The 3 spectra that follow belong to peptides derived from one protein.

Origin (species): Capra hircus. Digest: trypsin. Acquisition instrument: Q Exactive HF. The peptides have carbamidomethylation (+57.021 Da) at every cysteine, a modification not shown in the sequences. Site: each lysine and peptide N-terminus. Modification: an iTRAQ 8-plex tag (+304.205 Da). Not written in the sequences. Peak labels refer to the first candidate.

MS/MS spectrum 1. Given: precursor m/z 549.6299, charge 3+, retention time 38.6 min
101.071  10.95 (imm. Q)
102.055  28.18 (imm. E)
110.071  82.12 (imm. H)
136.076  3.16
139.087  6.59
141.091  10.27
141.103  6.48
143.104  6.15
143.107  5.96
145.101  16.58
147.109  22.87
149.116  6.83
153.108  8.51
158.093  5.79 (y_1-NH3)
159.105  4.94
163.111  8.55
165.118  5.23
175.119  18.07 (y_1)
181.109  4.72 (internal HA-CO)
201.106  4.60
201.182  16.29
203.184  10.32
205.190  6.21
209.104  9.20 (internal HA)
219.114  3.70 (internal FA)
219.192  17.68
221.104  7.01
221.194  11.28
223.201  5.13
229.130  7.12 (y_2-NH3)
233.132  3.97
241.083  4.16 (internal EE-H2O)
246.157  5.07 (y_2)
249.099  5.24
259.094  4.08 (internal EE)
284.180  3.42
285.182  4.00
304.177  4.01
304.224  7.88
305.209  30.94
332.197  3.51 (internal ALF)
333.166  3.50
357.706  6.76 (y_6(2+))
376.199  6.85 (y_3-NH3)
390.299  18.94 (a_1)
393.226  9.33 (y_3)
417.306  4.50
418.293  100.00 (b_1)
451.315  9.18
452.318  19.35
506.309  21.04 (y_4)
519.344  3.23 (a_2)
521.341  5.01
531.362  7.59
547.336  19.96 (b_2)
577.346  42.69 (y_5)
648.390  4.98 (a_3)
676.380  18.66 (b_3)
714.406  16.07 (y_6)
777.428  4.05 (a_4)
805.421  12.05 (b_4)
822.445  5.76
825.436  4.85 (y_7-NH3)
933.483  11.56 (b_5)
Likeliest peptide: LEEEQHALFAR
Confidence: confident, 99%
Alternatives: n/a

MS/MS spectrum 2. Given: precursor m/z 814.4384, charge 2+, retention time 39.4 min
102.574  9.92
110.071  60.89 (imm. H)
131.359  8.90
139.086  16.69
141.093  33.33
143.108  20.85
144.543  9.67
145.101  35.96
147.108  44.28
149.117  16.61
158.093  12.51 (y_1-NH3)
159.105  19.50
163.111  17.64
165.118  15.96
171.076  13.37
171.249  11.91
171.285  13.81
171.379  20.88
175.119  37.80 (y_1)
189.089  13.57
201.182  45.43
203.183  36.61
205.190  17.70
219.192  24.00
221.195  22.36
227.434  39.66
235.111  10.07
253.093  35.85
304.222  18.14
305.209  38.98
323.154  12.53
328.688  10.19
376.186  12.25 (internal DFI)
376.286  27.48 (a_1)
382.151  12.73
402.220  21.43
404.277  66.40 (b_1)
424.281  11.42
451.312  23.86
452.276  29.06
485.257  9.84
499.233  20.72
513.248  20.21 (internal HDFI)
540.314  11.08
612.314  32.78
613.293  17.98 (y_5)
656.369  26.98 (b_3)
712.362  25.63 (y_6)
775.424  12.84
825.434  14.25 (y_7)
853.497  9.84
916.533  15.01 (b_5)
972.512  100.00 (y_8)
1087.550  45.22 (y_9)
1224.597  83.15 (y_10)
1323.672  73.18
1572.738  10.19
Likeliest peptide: VHDFIVYSSTR
Confidence: confident, 99%
Alternatives: n/a

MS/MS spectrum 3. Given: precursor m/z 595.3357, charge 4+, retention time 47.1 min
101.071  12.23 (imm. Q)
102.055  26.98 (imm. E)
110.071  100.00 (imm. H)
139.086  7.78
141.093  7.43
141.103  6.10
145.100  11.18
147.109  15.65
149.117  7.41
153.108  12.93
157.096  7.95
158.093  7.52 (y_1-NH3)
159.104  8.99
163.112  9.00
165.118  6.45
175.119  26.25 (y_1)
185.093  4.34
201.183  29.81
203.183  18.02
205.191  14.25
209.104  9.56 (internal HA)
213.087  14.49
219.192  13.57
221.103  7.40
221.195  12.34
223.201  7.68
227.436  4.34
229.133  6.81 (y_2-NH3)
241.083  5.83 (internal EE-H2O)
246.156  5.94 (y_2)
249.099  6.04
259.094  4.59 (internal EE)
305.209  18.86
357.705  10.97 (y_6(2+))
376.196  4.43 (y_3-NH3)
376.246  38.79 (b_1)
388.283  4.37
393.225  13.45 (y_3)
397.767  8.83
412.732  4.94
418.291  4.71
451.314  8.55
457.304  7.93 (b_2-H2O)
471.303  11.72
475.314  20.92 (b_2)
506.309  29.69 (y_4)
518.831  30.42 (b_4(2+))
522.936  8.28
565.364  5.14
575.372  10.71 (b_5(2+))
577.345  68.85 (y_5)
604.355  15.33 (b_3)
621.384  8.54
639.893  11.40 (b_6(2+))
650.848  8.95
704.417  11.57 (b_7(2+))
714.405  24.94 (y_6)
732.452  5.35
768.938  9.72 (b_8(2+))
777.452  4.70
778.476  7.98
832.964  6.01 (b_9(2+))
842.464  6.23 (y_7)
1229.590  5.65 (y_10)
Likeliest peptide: AVEKLEEEQHALFAR
Confidence: confident, 99%
Alternatives: n/a

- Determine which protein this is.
  IKBKB interacting protein (IKBIP, A0A452F4D4).

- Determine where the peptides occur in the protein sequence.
  AVEKLEEEQHALFAR (236-250), LEEEQHALFAR (240-250), VHDFIVYSSTR (347-357).

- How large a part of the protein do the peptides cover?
  26 of 376 residues (7%).